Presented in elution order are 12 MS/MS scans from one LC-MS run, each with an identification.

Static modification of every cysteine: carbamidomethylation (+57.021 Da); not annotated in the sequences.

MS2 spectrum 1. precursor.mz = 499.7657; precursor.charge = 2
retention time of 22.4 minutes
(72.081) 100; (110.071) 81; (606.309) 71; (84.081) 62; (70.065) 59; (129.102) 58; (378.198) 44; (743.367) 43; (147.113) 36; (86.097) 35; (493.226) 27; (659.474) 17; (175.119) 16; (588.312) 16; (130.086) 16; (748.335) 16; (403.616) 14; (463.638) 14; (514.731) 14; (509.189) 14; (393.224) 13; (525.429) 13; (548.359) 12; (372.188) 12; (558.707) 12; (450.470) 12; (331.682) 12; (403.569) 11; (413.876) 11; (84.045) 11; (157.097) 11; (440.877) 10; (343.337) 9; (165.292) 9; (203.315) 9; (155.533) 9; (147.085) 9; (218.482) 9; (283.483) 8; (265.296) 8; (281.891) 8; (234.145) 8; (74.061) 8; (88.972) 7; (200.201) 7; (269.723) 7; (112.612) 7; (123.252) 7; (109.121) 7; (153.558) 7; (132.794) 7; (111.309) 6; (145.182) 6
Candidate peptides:
* VGVHIDSGSK	near certain, 99%
Formula: C42H71N13O15; Calculated mass: 997.5193 Da; Mass error: -2.4 ppm; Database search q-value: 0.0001; Protein match: Titin (A0A5K4F423); Location: 3587-3596; Organism: Schistosoma mansoni; Observed mass: 997.517 Da
Labelled peaks:
immonium V	72.08
immonium H	110.07
y6	606.31
immonium K-NH3	84.08
a2	129.10
y4	378.20
y7	743.37
y1	147.11
immonium L/I	86.10
y5	493.23
y1-NH3	130.09
b4	393.22
y7++	372.19
b2	157.10
y2	234.15

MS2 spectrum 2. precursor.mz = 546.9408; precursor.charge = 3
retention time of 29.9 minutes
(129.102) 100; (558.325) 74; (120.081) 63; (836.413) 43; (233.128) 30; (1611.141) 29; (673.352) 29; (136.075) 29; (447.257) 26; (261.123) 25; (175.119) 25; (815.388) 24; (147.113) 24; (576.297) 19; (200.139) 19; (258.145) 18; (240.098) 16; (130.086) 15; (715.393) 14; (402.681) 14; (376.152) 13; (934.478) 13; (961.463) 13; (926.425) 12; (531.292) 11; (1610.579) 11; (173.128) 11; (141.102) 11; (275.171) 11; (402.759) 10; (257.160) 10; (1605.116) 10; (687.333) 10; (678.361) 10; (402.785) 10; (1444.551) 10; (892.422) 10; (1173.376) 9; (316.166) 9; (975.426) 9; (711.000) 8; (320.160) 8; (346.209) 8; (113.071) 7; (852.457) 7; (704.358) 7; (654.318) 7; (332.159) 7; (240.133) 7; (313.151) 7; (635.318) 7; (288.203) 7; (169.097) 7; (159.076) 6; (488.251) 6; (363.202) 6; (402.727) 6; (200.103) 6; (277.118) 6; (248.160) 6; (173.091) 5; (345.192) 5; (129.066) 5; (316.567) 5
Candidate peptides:
* AKYPAFEQQETAQK	near certain, 99%
Formula: C73H111N19O24; Calculated mass: 1637.8049 Da; Mass error: -2.7 ppm; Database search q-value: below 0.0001; Observed mass: 1637.801 Da
Labelled peaks:
y1-H2O	129.10
immonium F	120.08
immonium Y	136.08
y4	447.26
y7-NH3	815.39
y1	147.11
y5	576.30
b2	200.14
y2-NH3	258.15
y1-NH3	130.09
y8	961.46
b5	531.29
y2	275.17
y2-H2O	257.16
y6-NH3	687.33
b6	678.36
internal-PAF	316.17
y3	346.21
y6	704.36
internal-YPA	332.16
b3	363.20
b3-H2O	345.19

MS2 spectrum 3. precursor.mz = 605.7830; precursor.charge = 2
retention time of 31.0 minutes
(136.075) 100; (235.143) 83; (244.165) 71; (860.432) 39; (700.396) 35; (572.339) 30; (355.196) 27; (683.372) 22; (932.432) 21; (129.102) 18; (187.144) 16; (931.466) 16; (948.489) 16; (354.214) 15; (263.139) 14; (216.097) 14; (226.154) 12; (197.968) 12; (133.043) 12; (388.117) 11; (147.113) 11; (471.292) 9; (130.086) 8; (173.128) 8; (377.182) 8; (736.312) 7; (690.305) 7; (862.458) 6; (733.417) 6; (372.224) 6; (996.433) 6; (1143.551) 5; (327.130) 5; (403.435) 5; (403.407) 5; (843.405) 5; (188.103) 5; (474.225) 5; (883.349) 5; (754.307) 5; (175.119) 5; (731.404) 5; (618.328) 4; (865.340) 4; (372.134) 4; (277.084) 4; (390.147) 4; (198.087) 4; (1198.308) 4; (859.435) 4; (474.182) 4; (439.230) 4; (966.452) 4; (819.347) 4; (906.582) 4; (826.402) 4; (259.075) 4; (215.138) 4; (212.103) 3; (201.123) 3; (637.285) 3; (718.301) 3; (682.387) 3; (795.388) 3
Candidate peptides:
* TILETDSEM(ox)R	very likely, 90%
Formula: C48H83N13O21S; Calculated mass: 1209.5547 Da; Mass error: -2.7 ppm; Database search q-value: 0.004; Protein match: Serine/threonine kinase (A0A3Q0KQ72); Location: 135-144; Organism: Schistosoma mansoni; Observed mass: 1209.551 Da
Labelled peaks:
y8-CH4SO	932.43
a2	187.14
y6-CH4SO	690.31
y8	996.43
y5++	327.13
y7	883.35
y6	754.31
y1	175.12
y7-H2O	865.34
y7-CH4SO	819.35
b2	215.14

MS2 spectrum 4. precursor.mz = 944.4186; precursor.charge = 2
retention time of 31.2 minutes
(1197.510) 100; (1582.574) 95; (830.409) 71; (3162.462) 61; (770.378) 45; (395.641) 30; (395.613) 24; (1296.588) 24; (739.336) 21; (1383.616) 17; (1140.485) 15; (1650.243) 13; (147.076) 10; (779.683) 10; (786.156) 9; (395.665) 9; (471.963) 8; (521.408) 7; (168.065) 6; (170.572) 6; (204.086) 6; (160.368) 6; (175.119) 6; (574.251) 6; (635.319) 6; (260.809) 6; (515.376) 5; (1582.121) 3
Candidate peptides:
* SSQTTSVGAQSDSGFSEGR	very likely, 90%
Formula: C74H118N24O34; Calculated mass: 1886.8242 Da; Mass error: -0.8 ppm; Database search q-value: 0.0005; Protein match: Ran binding protein 9-related (A0A3Q0KM15); Location: 858-876; Organism: Schistosoma mansoni; Observed mass: 1886.823 Da
Labelled peaks:
y12	1197.51
y13	1296.59
y7	739.34
y14	1383.62
y11	1140.49
a2	147.08
y1	175.12
b6-H2O	574.25

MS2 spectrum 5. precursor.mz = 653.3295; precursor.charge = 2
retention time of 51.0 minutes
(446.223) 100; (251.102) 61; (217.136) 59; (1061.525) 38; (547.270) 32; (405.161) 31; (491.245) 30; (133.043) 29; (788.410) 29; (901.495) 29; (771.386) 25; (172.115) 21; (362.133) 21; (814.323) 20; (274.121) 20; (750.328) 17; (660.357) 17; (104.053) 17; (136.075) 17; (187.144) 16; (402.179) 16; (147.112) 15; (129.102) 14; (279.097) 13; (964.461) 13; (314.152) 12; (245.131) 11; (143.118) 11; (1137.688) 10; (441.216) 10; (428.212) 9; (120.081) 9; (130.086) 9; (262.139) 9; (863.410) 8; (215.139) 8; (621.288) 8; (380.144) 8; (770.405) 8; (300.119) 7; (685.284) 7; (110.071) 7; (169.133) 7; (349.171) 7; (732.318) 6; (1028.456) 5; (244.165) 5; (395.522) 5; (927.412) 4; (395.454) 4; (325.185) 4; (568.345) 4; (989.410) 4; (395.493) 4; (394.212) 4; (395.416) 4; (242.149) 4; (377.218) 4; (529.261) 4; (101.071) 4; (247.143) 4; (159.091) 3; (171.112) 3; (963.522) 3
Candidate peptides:
* MLCIQITPSDK	near certain, 99%
Formula: C55H96N14O18S2; Calculated mass: 1304.6468 Da; Mass error: -1.8 ppm; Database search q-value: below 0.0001; Observed mass: 1304.644 Da
Labelled peaks:
y4	446.22
a2	217.14
y9	1061.53
y5	547.27
b3	405.16
immonium C(cam)	133.04
y7	788.41
y8	901.50
y7-NH3	771.39
internal-LC	274.12
y6	660.36
immonium M	104.05
internal-IT-CO	187.14
internal-CIQ	402.18
y1	147.11
y1-H2O	129.10
b2	245.13
y4-H2O	428.21
y1-NH3	130.09
y2	262.14
internal-IT	215.14
y7-H2O	770.41
internal-PSD	300.12
y3	349.17
internal-IQ	242.15
y5-H2O	529.26
immonium Q	101.07
Probable co-eluting peptide: DYTIEEDFM(ox)K (2+, m/z 653.78): b2 279.10, b3 380.14, y3 441.22, y5 685.28, y6 814.32, y7 927.41, y8 1028.46

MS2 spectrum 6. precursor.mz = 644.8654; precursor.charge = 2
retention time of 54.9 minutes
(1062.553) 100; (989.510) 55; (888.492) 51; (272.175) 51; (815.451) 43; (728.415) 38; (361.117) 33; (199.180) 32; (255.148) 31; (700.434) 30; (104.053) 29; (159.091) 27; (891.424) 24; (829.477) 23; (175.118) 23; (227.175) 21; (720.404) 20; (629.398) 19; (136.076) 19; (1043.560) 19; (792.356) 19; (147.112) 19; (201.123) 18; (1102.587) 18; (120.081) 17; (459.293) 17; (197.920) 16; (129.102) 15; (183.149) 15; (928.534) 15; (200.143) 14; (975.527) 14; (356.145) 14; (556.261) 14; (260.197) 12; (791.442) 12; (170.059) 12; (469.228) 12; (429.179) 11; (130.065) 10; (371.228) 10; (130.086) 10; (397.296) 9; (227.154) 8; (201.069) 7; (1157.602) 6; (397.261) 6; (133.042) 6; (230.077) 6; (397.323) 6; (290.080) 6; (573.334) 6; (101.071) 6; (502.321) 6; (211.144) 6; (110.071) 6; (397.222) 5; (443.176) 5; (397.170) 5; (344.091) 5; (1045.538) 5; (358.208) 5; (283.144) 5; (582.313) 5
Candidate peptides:
* LLSSPAFVEAVR	near certain, 99%
Formula: C59H97N15O17; Calculated mass: 1287.7187 Da; Mass error: -1.9 ppm; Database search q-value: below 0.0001; Observed mass: 1287.716 Da
Labelled peaks:
y10	1062.55
y8	888.49
a2	199.18
y1	175.12
b2	227.18
y6	720.40
immonium F	120.08
y9	975.53
y7	791.44
y5	573.33
y10-NH3	1045.54

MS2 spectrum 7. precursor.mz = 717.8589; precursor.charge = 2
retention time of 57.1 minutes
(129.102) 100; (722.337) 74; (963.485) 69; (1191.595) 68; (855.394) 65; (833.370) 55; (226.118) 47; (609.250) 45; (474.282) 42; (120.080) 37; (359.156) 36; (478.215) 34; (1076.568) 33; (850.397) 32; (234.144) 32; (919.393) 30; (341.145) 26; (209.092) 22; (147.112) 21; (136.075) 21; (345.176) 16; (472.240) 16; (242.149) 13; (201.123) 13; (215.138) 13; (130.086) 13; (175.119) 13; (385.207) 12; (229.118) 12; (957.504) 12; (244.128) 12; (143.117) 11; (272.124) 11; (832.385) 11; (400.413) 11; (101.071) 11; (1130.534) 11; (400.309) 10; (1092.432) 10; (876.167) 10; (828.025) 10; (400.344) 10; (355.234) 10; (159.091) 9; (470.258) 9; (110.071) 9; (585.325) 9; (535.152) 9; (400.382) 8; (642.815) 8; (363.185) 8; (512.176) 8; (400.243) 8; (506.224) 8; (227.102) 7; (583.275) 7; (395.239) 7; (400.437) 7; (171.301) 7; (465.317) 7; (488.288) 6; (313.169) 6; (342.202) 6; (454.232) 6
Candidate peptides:
* DKDLLQLMDESK	near certain, 99%
Formula: C60H103N15O23S; Calculated mass: 1433.7072 Da; Mass error: -2.8 ppm; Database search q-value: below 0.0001; Protein match: Putative syntenin (G4VM57); Location: 250-261; Organism: Schistosoma mansoni; Observed mass: 1433.703 Da
Labelled peaks:
y1-H2O	129.10
y6	722.34
y8	963.49
y10	1191.60
y7-NH3	833.37
b2-H2O	226.12
y5	609.25
b3	359.16
y4	478.22
y9	1076.57
y7	850.40
y2	234.14
b3-H2O	341.15
y1	147.11
y3-H2O	345.18
b4	472.24
internal-LQ	242.15
internal-DL-CO	201.12
y1-NH3	130.09
internal-DL	229.12
b8	957.50
b2	244.13
y7-H2O	832.39
immonium Q	101.07
internal-LLQ	355.23
b8-H2O++	470.26
b5	585.33
y3	363.19
b2-NH3	227.10
internal-DLL	342.20
b4-H2O	454.23

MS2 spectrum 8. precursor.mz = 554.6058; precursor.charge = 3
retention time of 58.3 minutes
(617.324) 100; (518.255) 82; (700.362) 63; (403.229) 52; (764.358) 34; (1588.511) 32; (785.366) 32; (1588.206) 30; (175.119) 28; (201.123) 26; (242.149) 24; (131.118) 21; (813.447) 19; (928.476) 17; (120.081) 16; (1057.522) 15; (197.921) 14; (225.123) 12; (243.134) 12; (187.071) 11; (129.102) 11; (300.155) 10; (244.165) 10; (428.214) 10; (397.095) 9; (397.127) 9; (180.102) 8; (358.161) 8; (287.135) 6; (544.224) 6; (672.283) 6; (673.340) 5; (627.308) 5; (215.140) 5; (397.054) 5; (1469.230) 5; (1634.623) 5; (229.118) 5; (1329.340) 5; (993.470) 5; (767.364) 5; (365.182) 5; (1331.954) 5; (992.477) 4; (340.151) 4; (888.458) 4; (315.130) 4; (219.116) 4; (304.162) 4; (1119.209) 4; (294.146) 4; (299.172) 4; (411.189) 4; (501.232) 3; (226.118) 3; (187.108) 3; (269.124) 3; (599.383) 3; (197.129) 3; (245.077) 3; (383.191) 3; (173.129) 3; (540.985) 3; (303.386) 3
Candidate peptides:
* LQGELEDLM(ox)VDVER	near certain, 99%
Formula: C69H116N18O27S; Calculated mass: 1660.7978 Da; Mass error: -1.3 ppm; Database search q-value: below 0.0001; Observed mass: 1660.796 Da
Labelled peaks:
y5	617.32
y4	518.26
y6-CH4SO	700.36
y3	403.23
y6	764.36
b7	785.37
y1	175.12
internal-DL-CO	201.12
b2	242.15
y7-CH4SO	813.45
y8-CH4SO	928.48
b2-NH3	225.12
internal-EL	243.13
internal-GE	187.07
internal-GEL	300.16
b4	428.21
internal-LED	358.16
y2-NH3	287.14
internal-EL-CO	215.14
internal-DL	229.12
b7-H2O	767.36
y8	992.48
internal-LED-H2O	340.15
internal-QGE	315.13
y2	304.16
b3	299.17
b4-NH3	411.19
y4-NH3	501.23
internal-ED	245.08

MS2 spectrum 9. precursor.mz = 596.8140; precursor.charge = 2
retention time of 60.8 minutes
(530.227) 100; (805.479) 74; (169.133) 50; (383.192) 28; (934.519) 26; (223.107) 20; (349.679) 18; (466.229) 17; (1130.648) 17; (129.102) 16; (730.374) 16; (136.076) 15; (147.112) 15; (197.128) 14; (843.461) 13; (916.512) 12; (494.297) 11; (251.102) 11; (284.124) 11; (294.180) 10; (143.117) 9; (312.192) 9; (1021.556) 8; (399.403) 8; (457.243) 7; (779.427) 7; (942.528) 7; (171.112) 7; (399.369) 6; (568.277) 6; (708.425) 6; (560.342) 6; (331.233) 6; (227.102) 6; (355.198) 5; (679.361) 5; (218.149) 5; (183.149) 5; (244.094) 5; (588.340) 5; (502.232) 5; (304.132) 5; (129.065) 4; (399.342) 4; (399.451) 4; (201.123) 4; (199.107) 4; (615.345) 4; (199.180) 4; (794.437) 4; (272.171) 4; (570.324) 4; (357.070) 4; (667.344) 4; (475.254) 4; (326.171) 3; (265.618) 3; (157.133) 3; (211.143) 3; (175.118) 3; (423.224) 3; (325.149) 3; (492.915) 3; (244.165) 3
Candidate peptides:
* SYVLFSTTFK	very likely, 90%
Formula: C58H85N11O16; Calculated mass: 1191.6176 Da; Mass error: -3.5 ppm; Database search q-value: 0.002; Protein match: C2 NT-type domain-containing protein (G4VLA4); Location: 78-87; Organism: Schistosoma mansoni; Observed mass: 1191.613 Da
Labelled peaks:
a2	223.11
y1-H2O	129.10
y6	730.37
immonium Y	136.08
y1	147.11
y7	843.46
b2	251.10
y2	294.18
y8	942.53
Probable co-eluting peptide: GAPEGVM(ox)PVEPLTYLAK (3+, m/z 596.65): b2 129.07, y2 218.15, y3 331.23, y4 494.30, y6 708.43, y7 805.48, y8 934.52, y10 1130.65

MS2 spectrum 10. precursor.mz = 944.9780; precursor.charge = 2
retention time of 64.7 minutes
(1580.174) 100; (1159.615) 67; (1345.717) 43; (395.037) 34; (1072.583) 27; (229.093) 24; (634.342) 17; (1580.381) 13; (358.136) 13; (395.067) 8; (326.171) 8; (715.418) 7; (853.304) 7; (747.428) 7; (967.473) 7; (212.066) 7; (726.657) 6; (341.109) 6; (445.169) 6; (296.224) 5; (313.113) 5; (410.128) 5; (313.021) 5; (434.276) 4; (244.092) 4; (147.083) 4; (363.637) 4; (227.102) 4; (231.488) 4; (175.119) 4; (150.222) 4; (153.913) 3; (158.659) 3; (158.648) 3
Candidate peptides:
* NNESVSVSPDILSSLEAK	very likely, 90%
Formula: C79H133N21O32; Calculated mass: 1887.9426 Da; Mass error: -0.6 ppm; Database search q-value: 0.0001; Protein match: GRIP domain-containing protein (A0A3Q0KLK8); Location: 435-452; Organism: Schistosoma mansoni; Observed mass: 1887.941 Da
Labelled peaks:
y11	1159.62
y13	1345.72
y10	1072.58
b2	229.09
y6	634.34
b3	358.14
internal-PDI	326.17
y7	747.43
b2-NH3	212.07
b3-NH3	341.11
b4	445.17
internal-NE	244.09

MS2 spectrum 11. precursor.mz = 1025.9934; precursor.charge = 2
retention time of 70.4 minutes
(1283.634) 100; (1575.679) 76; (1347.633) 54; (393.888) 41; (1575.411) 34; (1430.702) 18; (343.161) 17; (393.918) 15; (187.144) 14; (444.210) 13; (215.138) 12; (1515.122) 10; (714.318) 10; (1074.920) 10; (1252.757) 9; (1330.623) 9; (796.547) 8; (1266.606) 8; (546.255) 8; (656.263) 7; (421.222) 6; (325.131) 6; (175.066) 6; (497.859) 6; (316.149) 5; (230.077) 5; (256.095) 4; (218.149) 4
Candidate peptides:
* TLNDLFPNM(ox)LNQWETAK	very likely, 90%
Formula: C91H139N23O29S; Calculated mass: 2049.9830 Da; Mass error: -5.2 ppm; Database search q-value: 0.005; Protein match: Transcription factor BTF3 (G4VLL3); Location: 101-117; Organism: Schistosoma mansoni; Observed mass: 2049.972 Da
Labelled peaks:
y11-CH4SO	1283.63
y11	1347.63
y12-CH4SO	1430.70
internal-LND	343.16
a2	187.14
b4	444.21
b2	215.14
y11-NH3	1330.62
y2	218.15

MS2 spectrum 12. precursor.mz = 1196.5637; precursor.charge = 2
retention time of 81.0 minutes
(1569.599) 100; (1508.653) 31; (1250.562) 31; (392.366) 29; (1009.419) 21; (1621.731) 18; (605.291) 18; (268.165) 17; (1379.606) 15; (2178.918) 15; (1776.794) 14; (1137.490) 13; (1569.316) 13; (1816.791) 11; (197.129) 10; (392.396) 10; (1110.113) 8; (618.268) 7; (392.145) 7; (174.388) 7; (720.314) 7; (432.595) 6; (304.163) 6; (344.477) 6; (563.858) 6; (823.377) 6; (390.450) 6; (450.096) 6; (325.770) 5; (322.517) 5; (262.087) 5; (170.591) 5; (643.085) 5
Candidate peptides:
* ITALEDQLEEIQSAMDATEER	very likely, 90%
Formula: C98H162N26O41S; Calculated mass: 2391.1111 Da; Mass error: +0.7 ppm; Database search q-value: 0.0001; Observed mass: 2391.113 Da
Labelled peaks:
y13	1508.65
y11	1250.56
y9	1009.42
y14	1621.73
y5	605.29
b3-H2O	268.17
y12	1379.61
y10	1137.49
b2-H2O	197.13
y6	720.31
y2	304.16

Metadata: This one is from Schistosoma mansoni. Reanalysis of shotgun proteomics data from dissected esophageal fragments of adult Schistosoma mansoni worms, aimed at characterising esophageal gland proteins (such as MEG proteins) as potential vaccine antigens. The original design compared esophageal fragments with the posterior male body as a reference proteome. Recorded for this sample: material: esophageal fragment of adult worm; time: adult, 45 days after mouse infection. enzyme=trypsin. Spectra were acquired on Q Exactive HF.